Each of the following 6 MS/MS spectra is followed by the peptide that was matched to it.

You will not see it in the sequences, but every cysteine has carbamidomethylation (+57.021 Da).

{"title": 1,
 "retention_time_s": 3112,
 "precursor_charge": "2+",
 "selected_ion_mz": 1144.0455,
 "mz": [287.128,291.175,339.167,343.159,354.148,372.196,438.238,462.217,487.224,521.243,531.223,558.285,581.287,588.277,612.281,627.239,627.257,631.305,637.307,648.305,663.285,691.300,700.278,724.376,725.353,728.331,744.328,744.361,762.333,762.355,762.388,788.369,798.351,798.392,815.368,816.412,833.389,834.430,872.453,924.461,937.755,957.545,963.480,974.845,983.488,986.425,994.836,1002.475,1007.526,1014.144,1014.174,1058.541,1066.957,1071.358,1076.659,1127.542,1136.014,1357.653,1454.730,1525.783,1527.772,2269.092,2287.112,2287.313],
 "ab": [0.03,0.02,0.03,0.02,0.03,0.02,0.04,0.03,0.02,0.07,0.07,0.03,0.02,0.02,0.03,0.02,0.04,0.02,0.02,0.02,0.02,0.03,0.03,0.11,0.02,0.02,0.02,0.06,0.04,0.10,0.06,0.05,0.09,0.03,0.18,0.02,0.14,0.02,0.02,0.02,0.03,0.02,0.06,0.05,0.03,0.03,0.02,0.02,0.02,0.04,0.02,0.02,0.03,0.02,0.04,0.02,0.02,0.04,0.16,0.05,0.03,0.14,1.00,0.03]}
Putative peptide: SSTSWNVAPATWQFGQTFSGK (very likely)
Precursor error: +2.6 ppm
Neutral mass: 2286.076 Da
Fragment matches: {"291.175": "y3", "438.238": "y4", "462.217": "int. WQF", "531.223": "b5-H2O", "663.285": "b6", "724.376": "y7", "744.328": "b7-H2O", "762.333": "b7", "815.368": "b8-H2O", "833.389": "b8", "983.488": "b10-H2O", "1357.653": "y12", "1454.730": "y13", "1525.783": "y14", "2287.112": "precursor"}

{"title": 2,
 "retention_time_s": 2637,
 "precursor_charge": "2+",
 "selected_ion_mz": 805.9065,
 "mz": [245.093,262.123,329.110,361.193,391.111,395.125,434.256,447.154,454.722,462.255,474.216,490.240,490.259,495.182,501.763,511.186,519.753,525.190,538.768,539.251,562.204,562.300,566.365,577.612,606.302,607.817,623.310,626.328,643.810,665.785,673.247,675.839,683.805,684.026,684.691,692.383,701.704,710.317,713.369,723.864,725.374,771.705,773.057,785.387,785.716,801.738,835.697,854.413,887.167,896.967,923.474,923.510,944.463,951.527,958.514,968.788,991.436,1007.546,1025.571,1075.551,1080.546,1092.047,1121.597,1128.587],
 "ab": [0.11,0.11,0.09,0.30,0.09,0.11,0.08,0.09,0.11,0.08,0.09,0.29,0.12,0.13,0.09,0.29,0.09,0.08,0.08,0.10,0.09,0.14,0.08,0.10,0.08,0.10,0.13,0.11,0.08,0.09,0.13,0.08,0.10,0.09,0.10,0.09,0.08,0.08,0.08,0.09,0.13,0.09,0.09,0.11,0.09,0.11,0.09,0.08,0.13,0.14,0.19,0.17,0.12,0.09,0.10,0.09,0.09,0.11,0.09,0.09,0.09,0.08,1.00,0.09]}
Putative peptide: FNVEPTSPAAYLSSK (very likely)
Precursor error: -0.2 ppm
Neutral mass: 1609.798 Da
Fragment matches: {"245.093": "b2-NH3", "262.123": "b2", "361.193": "b3", "434.256": "y4", "462.255": "y9++", "490.240": "b4", "723.864": "y14-NH3++", "854.413": "b8-H2O", "923.474": "y9", "1121.597": "y11"}

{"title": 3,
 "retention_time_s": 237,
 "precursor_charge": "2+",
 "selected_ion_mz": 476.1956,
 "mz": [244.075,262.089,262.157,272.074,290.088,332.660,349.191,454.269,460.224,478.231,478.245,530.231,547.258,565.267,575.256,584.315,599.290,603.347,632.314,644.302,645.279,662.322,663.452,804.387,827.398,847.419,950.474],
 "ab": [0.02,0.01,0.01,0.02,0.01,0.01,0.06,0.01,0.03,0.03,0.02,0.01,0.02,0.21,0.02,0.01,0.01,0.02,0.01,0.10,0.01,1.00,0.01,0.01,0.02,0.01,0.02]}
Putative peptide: ECPSESSR (very likely)
Precursor error: +0.3 ppm
Neutral mass: 950.377 Da
Fragment matches: {"262.089": "a2", "272.074": "b2-H2O", "460.224": "y4-H2O", "478.231": "y4", "565.267": "y5", "644.302": "y6-H2O", "645.279": "y6-NH3", "662.322": "y6"}

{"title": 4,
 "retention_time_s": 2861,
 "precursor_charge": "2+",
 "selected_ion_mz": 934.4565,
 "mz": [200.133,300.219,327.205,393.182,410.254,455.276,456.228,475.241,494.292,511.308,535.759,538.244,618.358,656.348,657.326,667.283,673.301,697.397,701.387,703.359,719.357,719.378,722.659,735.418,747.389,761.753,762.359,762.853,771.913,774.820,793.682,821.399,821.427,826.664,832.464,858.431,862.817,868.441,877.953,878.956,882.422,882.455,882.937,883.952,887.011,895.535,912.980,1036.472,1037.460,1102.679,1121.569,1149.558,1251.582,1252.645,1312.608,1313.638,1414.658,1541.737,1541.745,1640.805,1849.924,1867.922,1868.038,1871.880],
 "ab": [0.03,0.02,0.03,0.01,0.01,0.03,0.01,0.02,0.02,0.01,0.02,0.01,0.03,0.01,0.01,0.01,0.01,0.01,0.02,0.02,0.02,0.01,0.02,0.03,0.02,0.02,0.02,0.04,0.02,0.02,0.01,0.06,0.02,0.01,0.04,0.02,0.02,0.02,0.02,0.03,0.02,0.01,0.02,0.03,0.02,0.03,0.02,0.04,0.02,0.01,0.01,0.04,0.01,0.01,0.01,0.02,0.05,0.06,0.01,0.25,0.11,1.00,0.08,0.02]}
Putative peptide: NLVQTYLCEEWKER (very likely)
Precursor error: +2.7 ppm
Neutral mass: 1866.898 Da
Fragment matches: {"327.205": "b3", "719.378": "b6", "747.389": "y5", "762.359": "y11-H2O++", "762.853": "y11-NH3++", "832.464": "b7", "858.431": "y6-H2O", "868.441": "y13-H2O++", "1036.472": "y7", "1149.558": "y8", "1312.608": "y9", "1541.737": "y11", "1640.805": "y12", "1867.922": "precursor"}

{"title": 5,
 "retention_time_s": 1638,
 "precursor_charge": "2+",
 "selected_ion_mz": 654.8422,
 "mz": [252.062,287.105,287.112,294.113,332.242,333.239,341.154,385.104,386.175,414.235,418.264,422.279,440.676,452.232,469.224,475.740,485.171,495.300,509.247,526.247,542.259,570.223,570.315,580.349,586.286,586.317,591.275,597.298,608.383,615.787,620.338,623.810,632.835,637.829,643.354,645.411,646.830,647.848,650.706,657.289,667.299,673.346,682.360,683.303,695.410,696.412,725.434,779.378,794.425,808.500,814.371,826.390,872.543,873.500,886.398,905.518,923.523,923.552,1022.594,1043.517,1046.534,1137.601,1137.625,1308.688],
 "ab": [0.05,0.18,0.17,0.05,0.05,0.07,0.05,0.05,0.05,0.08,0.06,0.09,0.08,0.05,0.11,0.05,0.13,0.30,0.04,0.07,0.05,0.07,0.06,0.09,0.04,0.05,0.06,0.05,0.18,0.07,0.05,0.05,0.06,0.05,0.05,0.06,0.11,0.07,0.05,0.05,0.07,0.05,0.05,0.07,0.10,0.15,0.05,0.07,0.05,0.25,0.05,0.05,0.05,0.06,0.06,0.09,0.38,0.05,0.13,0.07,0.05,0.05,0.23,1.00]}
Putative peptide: GNDVDLSIYKGK (near certain)
Precursor error: -1.7 ppm
Neutral mass: 1307.670 Da
Fragment matches: {"287.105": "b3", "386.175": "b4", "495.300": "y4", "608.383": "y5", "683.303": "b7-H2O", "695.410": "y6", "808.500": "y7", "905.518": "y8-H2O", "923.523": "y8", "1022.594": "y9", "1137.625": "y10", "1308.688": "precursor"}

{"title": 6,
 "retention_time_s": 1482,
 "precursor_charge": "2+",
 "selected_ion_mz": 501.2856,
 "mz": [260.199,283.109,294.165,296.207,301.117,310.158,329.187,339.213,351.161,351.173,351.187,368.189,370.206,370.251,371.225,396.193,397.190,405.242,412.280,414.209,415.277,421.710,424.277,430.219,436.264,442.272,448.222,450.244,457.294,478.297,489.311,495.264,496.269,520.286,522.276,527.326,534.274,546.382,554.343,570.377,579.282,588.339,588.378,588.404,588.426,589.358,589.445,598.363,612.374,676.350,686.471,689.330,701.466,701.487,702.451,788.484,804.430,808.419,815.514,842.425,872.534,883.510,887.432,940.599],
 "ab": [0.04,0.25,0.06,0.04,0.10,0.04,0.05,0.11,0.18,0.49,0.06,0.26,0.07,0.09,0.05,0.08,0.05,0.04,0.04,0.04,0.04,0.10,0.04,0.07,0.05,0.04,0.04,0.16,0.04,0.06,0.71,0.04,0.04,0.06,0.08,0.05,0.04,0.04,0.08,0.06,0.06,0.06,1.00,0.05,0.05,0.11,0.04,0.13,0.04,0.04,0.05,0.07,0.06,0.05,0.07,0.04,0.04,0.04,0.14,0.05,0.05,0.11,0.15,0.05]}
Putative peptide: EGNIVTQIK (near certain)
Precursor error: +1.3 ppm
Neutral mass: 1000.557 Da
Fragment matches: {"260.199": "y2", "283.109": "b3-H2O", "301.117": "b3", "329.187": "int. VTQ", "370.251": "y3-H2O", "396.193": "b4-H2O", "414.209": "b4", "442.272": "int. IVTQ", "489.311": "y4", "495.264": "b5-H2O", "570.377": "y5-H2O", "588.378": "y5", "701.466": "y6", "815.514": "y7", "872.534": "y8"}

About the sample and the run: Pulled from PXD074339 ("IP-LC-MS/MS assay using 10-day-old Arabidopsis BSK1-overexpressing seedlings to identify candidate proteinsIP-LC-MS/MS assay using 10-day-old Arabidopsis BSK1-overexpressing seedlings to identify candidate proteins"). Taxonomy: Arabidopsis thaliana. Sample details: material: seedlings; time: 10 days; extract: anti-GFP immunoprecipitation. The digesting enzyme was trypsin. Instrument: timsTOF Pro, CID.